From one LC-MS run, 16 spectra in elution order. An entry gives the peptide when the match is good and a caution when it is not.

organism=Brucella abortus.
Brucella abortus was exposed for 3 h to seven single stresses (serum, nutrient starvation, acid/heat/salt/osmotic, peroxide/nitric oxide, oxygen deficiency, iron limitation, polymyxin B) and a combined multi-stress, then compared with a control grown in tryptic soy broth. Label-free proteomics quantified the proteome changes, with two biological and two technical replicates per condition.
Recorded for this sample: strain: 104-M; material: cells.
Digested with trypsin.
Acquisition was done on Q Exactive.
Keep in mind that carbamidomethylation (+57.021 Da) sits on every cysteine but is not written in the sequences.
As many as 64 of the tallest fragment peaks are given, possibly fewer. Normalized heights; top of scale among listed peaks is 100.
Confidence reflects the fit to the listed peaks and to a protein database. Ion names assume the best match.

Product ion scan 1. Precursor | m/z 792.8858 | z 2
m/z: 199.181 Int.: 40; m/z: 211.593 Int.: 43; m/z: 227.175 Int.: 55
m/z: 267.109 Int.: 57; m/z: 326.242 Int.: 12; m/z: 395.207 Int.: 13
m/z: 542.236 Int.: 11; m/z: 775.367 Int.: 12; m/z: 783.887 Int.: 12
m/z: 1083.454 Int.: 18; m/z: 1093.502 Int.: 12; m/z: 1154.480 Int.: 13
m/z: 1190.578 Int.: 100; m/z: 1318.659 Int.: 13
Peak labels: y10 1093.502, y11 +P 1190.578, y12 +K 1318.659, b2 +HE 267.109, b3 +K 395.207, parent-H2O++ 783.887
Top candidate: HEKPVTLCGEMAGR
How sure: about even

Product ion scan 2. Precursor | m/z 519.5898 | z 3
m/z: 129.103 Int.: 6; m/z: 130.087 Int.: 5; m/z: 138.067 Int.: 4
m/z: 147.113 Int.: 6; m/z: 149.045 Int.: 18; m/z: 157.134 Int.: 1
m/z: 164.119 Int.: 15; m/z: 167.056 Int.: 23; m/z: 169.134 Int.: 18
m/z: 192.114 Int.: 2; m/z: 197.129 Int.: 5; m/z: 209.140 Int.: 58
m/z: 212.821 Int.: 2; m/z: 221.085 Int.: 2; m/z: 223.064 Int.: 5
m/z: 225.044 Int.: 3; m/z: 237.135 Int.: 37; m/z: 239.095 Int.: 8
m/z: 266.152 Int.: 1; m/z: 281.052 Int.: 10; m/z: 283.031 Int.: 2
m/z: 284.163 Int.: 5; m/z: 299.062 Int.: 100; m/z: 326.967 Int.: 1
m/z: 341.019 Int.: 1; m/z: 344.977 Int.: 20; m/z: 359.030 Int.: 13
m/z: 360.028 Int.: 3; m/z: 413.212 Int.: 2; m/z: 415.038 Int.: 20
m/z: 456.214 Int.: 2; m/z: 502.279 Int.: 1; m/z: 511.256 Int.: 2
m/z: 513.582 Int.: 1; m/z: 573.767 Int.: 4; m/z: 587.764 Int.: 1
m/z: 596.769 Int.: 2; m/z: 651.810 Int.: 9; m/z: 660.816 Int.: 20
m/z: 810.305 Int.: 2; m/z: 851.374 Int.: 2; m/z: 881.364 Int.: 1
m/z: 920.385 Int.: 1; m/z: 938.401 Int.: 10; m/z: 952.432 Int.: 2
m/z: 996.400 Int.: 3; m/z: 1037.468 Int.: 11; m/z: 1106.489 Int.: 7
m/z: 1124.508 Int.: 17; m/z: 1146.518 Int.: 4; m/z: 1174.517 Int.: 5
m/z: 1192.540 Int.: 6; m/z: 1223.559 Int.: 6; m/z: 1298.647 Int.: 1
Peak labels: y1 +K 147.113, y7 851.374, y8 +S 938.401, y9 +V 1037.468, y10 +S 1124.508, y11 +V 1223.559, y12++ +P 660.816, b2 +HV 237.135, y1-H2O 129.103, y1-NH3 130.087, y8-H2O 920.385, y10-H2O 1106.489, y12-H2O++ 651.810, b5-H2O 502.279, a2 209.140, parent-H2O+++ 513.582, internal-PVS-H2O 266.152, internal-PVS 284.163
Top candidate: HVPVSVSEEMVGHK + a sodium ion in place of a proton (+21.982 Da) (site open)
How sure: highly likely
Protein's organism: Brucella abortus

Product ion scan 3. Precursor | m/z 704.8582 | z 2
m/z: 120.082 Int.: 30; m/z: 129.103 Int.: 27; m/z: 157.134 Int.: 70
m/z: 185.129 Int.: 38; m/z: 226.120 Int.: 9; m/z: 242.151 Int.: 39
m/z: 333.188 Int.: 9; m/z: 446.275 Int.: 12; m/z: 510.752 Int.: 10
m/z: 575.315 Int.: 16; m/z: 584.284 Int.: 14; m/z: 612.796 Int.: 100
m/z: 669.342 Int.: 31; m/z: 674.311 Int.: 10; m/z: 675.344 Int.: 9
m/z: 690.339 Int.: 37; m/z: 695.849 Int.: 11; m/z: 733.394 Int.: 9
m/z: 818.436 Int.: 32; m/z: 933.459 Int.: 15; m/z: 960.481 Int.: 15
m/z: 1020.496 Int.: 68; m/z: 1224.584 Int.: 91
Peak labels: y3 +TGR 333.188, y4 +L 446.275, y5 +E 575.315, y6 +D 690.339, y7 +K 818.436, y8 +D 933.459, y9 +S 1020.496, y9++ 510.752, y10++ +F 584.284, y11 +G 1224.584, y11++ 612.796, y12++ +I 669.342, b2 +AI 185.129, b3 +G 242.151, a2 157.134, parent-H2O++ 695.849, immonium F 120.082
Top candidate: AIGFSDKDELTGR
How sure: almost certain
Modified residues: none
Calculated mass: 1407.6994 Da
Protein's organism: Brucella abortus

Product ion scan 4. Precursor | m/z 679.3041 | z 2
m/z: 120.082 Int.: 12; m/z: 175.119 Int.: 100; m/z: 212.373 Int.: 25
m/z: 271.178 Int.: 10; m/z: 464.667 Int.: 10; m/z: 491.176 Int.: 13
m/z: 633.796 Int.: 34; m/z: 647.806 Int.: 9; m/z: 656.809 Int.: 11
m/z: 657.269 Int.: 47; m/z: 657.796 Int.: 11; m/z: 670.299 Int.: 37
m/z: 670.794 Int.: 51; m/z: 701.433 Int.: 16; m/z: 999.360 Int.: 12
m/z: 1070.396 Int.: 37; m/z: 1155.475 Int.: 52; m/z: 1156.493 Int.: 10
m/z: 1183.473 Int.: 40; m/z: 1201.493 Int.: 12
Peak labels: none made
Top candidate: unknown

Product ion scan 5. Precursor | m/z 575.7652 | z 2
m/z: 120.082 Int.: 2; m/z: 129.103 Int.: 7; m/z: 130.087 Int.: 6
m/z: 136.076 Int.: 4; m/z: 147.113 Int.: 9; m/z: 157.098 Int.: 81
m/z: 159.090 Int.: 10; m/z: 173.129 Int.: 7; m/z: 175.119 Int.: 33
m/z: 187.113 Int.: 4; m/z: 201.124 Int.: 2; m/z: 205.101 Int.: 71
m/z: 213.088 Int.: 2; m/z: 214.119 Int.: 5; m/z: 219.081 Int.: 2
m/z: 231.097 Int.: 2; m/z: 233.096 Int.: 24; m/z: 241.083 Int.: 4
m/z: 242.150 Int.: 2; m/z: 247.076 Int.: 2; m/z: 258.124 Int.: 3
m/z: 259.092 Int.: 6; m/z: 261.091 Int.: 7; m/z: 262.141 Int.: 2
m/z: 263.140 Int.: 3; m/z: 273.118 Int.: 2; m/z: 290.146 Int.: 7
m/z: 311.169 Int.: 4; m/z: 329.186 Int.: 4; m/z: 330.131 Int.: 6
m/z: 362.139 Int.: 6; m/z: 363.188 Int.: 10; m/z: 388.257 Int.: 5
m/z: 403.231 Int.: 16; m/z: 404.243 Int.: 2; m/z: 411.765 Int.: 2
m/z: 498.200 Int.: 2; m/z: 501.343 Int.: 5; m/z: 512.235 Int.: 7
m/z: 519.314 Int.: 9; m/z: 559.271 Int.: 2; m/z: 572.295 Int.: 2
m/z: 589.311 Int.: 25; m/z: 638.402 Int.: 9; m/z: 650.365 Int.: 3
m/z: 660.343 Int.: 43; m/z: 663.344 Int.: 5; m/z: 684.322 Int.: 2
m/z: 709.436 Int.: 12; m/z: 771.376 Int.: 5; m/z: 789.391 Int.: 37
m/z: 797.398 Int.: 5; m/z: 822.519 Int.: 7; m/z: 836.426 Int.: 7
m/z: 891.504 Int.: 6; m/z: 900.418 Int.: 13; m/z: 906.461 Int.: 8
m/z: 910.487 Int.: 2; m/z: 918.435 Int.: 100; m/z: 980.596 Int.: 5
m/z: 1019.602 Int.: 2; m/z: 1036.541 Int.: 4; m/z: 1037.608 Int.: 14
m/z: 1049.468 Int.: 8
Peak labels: y1 +R 175.119, y2 +D 290.146, y3 +L 403.231, y4 +W 589.311, y5 +A 660.343, y6 +E 789.391, y7 +E 918.435, y8 +M 1049.468, b2 +TM 233.096, b3 +E 362.139, y2-NH3 273.118, y6-H2O 771.376, y7-H2O 900.418, a2 205.101, internal-EE-CO 231.097, internal-EE-H2O 241.083, internal-AW 258.124, internal-EE 259.092, internal-ME 261.091, internal-EEA 330.131, immonium W 159.090
Top candidate: TMEEAWLDR
How sure: almost certain
Modified residues: none
Calculated mass: 1149.5125 Da
Protein's organism: Brucella abortus

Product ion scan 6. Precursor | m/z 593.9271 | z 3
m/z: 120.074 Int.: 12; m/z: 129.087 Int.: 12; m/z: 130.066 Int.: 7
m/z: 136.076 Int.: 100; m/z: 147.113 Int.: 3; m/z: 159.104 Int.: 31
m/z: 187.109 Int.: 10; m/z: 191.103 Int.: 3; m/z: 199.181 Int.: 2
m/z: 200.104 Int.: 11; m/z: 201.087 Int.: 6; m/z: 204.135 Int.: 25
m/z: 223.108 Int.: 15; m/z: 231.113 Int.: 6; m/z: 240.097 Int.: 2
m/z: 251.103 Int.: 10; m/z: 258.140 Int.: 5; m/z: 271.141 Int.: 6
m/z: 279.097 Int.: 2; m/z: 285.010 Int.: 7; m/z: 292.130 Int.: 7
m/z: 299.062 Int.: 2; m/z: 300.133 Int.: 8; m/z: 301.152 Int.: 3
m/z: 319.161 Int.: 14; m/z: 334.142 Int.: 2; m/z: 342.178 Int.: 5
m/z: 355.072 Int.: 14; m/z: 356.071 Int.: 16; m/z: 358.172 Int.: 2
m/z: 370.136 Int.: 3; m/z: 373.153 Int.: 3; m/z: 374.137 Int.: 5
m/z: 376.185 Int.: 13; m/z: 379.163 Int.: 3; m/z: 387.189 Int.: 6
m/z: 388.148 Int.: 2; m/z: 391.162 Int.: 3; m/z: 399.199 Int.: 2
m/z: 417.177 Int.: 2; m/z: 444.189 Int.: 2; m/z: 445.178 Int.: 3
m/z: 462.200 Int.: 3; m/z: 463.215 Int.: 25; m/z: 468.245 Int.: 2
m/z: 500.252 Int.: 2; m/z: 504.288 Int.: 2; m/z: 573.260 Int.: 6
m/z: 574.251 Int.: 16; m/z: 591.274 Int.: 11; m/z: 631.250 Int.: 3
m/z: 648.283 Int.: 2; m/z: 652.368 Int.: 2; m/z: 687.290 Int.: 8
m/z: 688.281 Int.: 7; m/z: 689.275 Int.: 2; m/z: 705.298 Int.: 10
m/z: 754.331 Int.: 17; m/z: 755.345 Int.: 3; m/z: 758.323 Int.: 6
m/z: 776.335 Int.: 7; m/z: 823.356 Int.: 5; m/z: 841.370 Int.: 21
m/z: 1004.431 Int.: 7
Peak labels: y1 +K 147.113, y2 +G 204.135, y3 +N[Deamidated] 319.161, y4 +G 376.185, y5 +S 463.215, y6 +Q 591.274, y7 +Y 754.331, y8 +S 841.370, y9 +Y 1004.431, b3 +QFD 391.162, b4 +A 462.200, b5 +W 648.283, b6 +G 705.298, b7 +A 776.335, y2-NH3 187.109, y3-H2O 301.152, y4-H2O 358.172, y5-H2O++ 223.108, y6-H2O 573.260, y6-NH3 574.251, y8-H2O 823.356, b3-H2O 373.153, b3-NH3 374.137, b4-H2O 444.189, b5-NH3 631.250, b6-H2O 687.290, b7-H2O 758.323, internal-YS 251.103, internal-YQ 292.130, internal-FDA 334.142, internal-SYQ 379.163, internal-QSGN[Deamidated] 388.148, immonium Y 136.076
Top candidate: QFDAWGAYSYQSGN[Deamidated]GK
How sure: almost certain
Modified residues: deamidation on N14
Calculated mass: 1778.7536 Da
Protein's organism: Brucella abortus

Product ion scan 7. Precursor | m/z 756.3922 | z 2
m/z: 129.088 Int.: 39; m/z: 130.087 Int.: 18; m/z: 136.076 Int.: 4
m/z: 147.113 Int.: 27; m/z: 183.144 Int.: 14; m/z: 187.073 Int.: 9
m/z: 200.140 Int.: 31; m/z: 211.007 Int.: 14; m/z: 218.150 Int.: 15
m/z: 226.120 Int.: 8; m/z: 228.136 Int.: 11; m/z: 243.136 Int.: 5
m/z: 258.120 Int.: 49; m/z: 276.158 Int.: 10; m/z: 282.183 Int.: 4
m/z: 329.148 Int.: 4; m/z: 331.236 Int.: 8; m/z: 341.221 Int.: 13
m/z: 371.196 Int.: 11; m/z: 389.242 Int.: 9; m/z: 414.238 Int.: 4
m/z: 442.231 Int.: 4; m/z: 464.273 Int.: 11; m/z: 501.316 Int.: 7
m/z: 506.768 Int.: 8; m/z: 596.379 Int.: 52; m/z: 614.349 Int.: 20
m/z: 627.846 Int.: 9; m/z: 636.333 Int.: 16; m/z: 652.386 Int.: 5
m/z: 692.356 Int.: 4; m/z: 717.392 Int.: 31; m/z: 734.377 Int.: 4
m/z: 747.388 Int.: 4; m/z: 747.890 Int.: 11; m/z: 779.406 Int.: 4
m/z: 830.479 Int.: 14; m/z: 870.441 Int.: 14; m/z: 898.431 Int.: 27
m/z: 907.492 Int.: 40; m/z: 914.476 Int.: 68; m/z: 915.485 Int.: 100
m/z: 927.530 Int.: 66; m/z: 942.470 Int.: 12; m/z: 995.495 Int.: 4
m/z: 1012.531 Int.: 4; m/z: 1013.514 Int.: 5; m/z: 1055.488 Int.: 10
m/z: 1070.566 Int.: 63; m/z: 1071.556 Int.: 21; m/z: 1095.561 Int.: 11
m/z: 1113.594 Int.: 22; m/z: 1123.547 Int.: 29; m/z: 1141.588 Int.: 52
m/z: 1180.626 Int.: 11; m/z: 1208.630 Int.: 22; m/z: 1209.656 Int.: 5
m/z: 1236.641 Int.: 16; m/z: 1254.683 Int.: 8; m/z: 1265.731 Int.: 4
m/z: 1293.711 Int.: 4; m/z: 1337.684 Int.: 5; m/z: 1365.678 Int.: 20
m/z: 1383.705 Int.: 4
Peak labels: none made
Top candidate: not identified

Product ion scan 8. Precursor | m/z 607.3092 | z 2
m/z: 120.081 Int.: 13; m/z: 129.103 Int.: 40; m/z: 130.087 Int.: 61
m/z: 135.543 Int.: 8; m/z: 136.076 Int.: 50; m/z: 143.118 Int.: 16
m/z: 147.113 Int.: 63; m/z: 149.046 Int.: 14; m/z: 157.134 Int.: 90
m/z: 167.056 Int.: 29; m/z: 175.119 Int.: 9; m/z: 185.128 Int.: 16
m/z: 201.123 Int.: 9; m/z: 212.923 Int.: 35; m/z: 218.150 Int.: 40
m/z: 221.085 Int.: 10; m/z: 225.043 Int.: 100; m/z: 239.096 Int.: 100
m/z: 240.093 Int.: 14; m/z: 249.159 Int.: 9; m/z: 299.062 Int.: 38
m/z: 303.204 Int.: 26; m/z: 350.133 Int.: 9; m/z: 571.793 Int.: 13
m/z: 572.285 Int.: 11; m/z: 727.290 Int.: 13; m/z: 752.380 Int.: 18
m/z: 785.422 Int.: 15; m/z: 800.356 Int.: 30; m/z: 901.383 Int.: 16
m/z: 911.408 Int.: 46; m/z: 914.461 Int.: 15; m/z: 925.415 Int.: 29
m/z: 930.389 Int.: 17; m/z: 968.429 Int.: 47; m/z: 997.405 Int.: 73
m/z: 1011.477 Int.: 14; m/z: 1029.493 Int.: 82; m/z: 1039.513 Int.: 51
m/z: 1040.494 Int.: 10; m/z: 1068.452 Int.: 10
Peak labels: y1 +K 147.113, y3 +GV 303.204, y7 785.422, y8 +E 914.461, y9 +D 1029.493, y10++ +L 571.793, b2 +AL 185.128, b8 911.408, b9 +G 968.429, y1-H2O 129.103, y1-NH3 130.087, y9-H2O 1011.477, a2 157.134, immonium F 120.081
Top candidate: ALDEFVVDGVK, carrying a sodium ion in place of a proton (+21.982 Da) at an undetermined site
How sure: highly likely
Protein's organism: Brucella abortus

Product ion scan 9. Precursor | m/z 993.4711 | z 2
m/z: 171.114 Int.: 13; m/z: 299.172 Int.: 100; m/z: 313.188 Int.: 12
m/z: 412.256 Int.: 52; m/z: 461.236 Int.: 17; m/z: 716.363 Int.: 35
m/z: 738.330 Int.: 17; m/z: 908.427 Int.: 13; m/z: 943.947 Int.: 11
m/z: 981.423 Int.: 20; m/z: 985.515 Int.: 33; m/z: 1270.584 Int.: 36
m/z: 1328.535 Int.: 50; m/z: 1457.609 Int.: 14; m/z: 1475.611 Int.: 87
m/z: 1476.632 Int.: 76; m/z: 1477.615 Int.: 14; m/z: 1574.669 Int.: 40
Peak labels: y4 461.236, y7 +SPA 716.363, y10 +GAD[Cation:Na] 981.423, y13 +SME 1328.535, y14 +F 1475.611, y15 +V 1574.669, y17++ +QL 908.427, y18++ +A 943.947, b2 +VA 171.114, b3 +Q 299.172, b4 +L 412.256, b12 1270.584, y14-H2O 1457.609, internal-AQL 313.188
Top candidate: VAQLVFSMEGADSPAGQEK with a sodium ion in place of a proton (+21.982 Da) (unlocalised)
How sure: highly likely
Protein's organism: Brucella abortus

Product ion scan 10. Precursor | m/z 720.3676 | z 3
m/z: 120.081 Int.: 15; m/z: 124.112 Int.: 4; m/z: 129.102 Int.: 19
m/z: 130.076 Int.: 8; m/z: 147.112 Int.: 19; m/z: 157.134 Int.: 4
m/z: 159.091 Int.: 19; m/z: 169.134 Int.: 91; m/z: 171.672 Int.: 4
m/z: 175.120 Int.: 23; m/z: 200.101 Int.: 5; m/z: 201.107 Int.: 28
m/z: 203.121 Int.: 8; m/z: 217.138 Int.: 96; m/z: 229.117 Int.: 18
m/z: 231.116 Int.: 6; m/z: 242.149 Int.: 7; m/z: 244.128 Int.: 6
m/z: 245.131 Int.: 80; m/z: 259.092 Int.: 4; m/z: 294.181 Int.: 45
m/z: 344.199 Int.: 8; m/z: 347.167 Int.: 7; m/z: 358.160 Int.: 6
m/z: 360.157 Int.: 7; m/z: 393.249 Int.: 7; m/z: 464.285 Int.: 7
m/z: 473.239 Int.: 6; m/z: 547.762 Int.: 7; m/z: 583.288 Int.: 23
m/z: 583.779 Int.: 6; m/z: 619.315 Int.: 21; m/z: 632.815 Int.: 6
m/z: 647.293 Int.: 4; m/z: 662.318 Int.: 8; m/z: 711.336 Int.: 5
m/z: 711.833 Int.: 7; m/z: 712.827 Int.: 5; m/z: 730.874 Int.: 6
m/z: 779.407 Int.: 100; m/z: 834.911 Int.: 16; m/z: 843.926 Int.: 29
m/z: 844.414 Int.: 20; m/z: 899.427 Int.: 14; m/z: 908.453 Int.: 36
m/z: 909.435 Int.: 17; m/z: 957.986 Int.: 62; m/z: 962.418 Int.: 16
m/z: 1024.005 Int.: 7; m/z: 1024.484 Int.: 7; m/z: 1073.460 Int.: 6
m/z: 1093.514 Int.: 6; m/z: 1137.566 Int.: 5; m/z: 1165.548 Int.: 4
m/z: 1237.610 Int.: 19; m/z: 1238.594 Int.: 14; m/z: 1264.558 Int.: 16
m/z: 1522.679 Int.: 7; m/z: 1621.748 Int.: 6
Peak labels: y1 +K 147.112, y2 +F 294.181, y3 +V 393.249, y4 +A 464.285, y14++ 730.874, y15++ +P 779.407, y16++ +E 843.926, y17++ +E 908.453, y18++ +V 957.986, b2 +LM 245.131, b3 +V 344.199, b4 +E 473.239, y1-H2O 129.102, y16-H2O++ 834.911, y17-H2O++ 899.427, a2 217.138, internal-QA 200.101, internal-MV-CO 203.121, internal-VE 229.117, internal-MV 231.116, internal-LQ 242.149, internal-EE 259.092, internal-VEE 358.160, internal-MVE 360.157, immonium F 120.081
Top candidate: LMVEEPSGGRPDEGLQAVFK
How sure: highly likely
Modified residues: none
Calculated mass: 2158.0729 Da
Protein's organism: Brucella abortus

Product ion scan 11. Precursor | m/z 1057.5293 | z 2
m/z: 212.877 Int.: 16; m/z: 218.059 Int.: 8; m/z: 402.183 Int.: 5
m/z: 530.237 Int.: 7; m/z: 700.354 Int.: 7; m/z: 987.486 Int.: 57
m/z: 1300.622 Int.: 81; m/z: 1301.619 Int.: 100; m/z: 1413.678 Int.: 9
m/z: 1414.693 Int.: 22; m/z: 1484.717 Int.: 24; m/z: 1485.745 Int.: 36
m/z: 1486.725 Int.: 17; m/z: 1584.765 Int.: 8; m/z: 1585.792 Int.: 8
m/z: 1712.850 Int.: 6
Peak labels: y8 987.486, y11 +PTD 1300.622, y12 +L 1413.678, y13 +A 1484.717, b2 +GC 218.059, b4 +LA 402.183, b6 +GA 530.237, b8 +VA 700.354, y11 isotope 1301.619, y12 isotope 1414.693
Top candidate: GCLAGAVALPTDGPNWQVMR picked at isotope +1
How sure: highly likely
Modified residues: only the fixed ones
Calculated mass: 2112.0245 Da
Protein's organism: Brucella abortus

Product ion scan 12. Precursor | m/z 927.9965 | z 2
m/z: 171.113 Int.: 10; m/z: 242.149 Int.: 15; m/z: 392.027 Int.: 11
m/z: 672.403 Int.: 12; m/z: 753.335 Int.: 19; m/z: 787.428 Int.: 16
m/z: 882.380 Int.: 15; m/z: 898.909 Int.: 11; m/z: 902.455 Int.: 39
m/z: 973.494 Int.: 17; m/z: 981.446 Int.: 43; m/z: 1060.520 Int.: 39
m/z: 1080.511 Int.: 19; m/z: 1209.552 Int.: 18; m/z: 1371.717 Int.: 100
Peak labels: y6 672.403, y7 +D 787.428, y8 +N[Deamidated] 902.455, y9 +A 973.494, y10 +S 1060.520, y13 +PTL 1371.717, b3 +ALG 242.149, internal-LG 171.113
Top candidate: ALGLEPTLSAN[Deamidated]DIEALAR
How sure: highly likely
Modified residues: deamidation on N11
Calculated mass: 1853.9735 Da
Protein's organism: Brucella abortus

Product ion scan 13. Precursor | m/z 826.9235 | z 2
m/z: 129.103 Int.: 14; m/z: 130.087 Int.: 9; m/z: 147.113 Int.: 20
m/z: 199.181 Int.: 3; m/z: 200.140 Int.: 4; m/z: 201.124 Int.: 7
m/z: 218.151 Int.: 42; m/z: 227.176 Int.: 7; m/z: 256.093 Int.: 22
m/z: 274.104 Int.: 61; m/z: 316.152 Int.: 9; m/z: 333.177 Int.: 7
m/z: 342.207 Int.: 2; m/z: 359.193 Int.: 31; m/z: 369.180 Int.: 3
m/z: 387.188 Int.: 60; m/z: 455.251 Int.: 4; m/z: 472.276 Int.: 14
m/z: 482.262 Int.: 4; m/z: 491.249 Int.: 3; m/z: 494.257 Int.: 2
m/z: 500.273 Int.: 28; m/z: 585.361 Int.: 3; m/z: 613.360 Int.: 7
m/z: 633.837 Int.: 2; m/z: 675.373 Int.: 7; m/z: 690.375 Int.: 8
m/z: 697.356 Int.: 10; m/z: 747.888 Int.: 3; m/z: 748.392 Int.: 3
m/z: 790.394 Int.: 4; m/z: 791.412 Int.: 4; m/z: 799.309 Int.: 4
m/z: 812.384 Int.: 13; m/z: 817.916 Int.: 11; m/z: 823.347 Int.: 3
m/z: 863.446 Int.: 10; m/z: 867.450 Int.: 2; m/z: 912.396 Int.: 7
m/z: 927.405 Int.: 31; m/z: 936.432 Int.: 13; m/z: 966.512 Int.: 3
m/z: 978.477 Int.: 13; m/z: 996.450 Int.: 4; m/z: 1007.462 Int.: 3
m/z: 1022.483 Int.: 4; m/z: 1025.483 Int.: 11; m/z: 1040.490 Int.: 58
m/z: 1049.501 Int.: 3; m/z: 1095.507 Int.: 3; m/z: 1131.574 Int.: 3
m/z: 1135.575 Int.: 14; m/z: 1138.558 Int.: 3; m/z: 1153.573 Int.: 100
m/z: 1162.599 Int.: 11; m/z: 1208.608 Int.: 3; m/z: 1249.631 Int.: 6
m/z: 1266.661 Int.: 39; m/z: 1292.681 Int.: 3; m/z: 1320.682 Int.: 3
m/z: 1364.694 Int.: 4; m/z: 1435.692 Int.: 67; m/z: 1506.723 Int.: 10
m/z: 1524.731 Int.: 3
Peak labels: y1 +K 147.113, y2 +A 218.151, y3 +D 333.177, y5 +SA 491.249, y7 +LA 675.373, y8 +D 790.394, y9 +D[Cation:Na] 927.405, y10 +I 1040.490, y11 +I 1153.573, y12 +I 1266.661, y12++ 633.837, y13++ +L 690.375, y14++ +D 747.888, y15++ +S 791.412, b3 +ASD 274.104, b4 +L 387.188, b5 +I 500.273, b6 +I 613.360, b8 +ID[Cation:Na] 863.446, b9 +D 978.477, b11 +LA 1162.599, b12 +S 1249.631, b14 +AD 1435.692, b15 +A 1506.723, y1-H2O 129.103, y1-NH3 130.087, y2-H2O 200.140, y2-NH3 201.124, y3-NH3 316.152, y10-H2O 1022.483, b3-H2O 256.093, b4-H2O 369.180, b5-H2O 482.262, a4 359.193, a5 472.276, a6 585.361, parent-H2O++ 817.916, internal-LI-CO 199.181, internal-LI 227.176, y14++ isotope 748.392
Top candidate: ASDLIIIDDLASADAK and a sodium ion in place of a proton (+21.982 Da), position not fixed by the fragments
How sure: highly likely
Protein's organism: Brucella abortus

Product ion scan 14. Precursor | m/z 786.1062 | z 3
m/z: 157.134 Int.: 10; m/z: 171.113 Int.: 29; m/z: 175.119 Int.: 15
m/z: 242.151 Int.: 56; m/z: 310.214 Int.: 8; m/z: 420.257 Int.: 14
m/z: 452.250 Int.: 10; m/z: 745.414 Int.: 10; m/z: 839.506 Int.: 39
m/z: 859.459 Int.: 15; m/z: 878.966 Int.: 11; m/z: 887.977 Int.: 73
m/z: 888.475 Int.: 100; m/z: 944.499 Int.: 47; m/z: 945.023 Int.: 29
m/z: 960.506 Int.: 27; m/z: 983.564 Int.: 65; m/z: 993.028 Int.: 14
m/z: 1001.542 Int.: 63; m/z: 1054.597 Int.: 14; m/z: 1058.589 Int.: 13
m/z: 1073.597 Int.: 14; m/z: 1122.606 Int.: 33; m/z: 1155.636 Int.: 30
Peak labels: y1 +R 175.119, y7 839.506, y7++ 420.257, y9 +GS 983.564, y10 +A 1054.597, y11 +T 1155.636, y16++ 859.459, y17++ +G 887.977, y18++ +L 944.499, y19++ +N 1001.542, b2 +LG 171.113, b3 +A 242.151, b10 960.506, b11 +L 1073.597, y17-H2O++ 878.966, y19-NH3++ 993.028, b5-NH3 452.250, y17++ isotope 888.475
Top candidate: LGALNLGEVALQTAGSPNQVLIR + a sodium ion in place of a proton (+21.982 Da) (site open)
How sure: highly likely
Protein's organism: Brucella abortus

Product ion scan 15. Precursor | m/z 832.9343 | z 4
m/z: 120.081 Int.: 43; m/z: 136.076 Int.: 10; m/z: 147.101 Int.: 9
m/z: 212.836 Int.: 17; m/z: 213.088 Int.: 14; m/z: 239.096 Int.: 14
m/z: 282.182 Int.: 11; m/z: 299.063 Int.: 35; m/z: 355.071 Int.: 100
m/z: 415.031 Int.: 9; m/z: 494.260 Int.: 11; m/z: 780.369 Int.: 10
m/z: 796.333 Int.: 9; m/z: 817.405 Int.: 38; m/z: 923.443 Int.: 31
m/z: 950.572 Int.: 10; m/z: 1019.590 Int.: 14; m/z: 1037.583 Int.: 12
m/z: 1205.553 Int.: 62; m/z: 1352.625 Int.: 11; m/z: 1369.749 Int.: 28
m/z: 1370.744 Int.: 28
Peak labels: y10 1205.553, y11 +F 1352.625, y14++ +PAL 817.405, y16++ +PD 923.443, b8 950.572, b9 +S 1037.583, b13 1369.749, b9-H2O 1019.590, internal-PD 213.088, internal-PAL 282.182, internal-PDPAL 494.260, immonium F 120.081, immonium Y 136.076, b13 isotope 1370.744
Top candidate: LLERPDIISFAGGIPDPALFPHDEFQAAYK picked at isotope +1
How sure: about even

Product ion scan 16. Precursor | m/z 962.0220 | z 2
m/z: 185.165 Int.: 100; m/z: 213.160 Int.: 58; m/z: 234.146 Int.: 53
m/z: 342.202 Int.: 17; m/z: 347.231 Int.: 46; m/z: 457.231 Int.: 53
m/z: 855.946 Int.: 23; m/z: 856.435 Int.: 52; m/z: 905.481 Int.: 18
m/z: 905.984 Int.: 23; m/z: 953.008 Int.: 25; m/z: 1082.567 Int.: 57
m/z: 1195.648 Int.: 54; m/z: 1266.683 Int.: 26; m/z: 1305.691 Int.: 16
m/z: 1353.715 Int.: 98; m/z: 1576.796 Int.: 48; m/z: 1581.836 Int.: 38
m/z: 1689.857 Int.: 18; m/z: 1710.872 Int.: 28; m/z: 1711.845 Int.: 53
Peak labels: y2 +SK 234.146, y3 +L 347.231, y10 1082.567, y11 +L 1195.648, y12 +A 1266.683, y13 +S 1353.715, y15 +DL 1581.836, y16 +E 1710.872, y16++ 855.946, y17++ +V 905.481, b2 +IV 213.160, b3 +E 342.202, b4 +D 457.231, b12 1305.691, b15 +AAE 1576.796, a2 185.165, parent-H2O++ 953.008, y17++ isotope 905.984
Top candidate: IVEDLSALTVLEAAELSK and a sodium ion in place of a proton (+21.982 Da), position not fixed by the fragments
How sure: highly likely
Protein's organism: Brucella abortus